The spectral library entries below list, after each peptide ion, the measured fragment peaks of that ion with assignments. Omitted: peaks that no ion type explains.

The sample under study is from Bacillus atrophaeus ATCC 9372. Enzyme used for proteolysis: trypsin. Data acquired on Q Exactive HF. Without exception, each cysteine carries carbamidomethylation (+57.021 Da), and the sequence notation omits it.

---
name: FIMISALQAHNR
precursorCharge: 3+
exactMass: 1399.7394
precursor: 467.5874
mzs: [101.071,104.053,120.081,157.133,159.076,175.119,185.128,201.123,217.136,233.164,245.131,254.149,261.159,272.161,289.159,314.152,332.163,369.702,403.199,405.222,426.220,448.737,497.257,505.280,570.799,608.288,625.314,738.399,809.435,879.445,896.468,1009.546]
intensities: [40,146,987,131,44,102,69,46,735,1000,197,57,251,69,78,55,64,109,47,88,159,269,295,122,80,75,396,256,163,69,774,120]
ion: ["imm(Q)","imm(M)","imm(F)","internal AL-CO","internal SA","y1","internal AL","internal IS","internal IM-CO","a2","internal IM","internal ISA-H2O","b2","internal ISA","y2","internal MIS-H2O","internal MIS","y6(2+)","internal MISA","y7(2+)","y3","y8(2+)","y4","b4","y10(2+)","y5-NH3","y5","y6","y7","y8-NH3","y8","y9"]
Est. probability: 0.99

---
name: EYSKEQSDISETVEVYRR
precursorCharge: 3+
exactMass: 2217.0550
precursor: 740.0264
mzs: [175.119,198.124,216.134,265.118,275.103,293.113,461.759,569.792,613.645,619.275,626.339,642.658,683.848,697.010,705.365,727.367,734.023,782.392,782.880,791.397,846.906,847.413,855.918,919.965,963.482,967.394,1022.466]
intensities: [168,54,310,418,66,69,135,71,162,122,299,354,69,94,86,337,1000,84,158,550,180,251,952,237,436,57,55]
ion: ["y1","internal SK-H2O","internal SK","a2","b2-H2O","b2","y7(2+)","y9(2+)","y15(3+)","b5-H2O","y10(2+)","y16(3+)","y11(2+)","y17(3+)","y5-NH3","y12(2+)","precursor-H2O(3+)","y13-H2O(2+)","y13-NH3(2+)","y13(2+)","y14-H2O(2+)","y14-NH3(2+)","y14(2+)","y15(2+)","y16(2+)","b8","b17(2+)"]
Est. probability: 0.99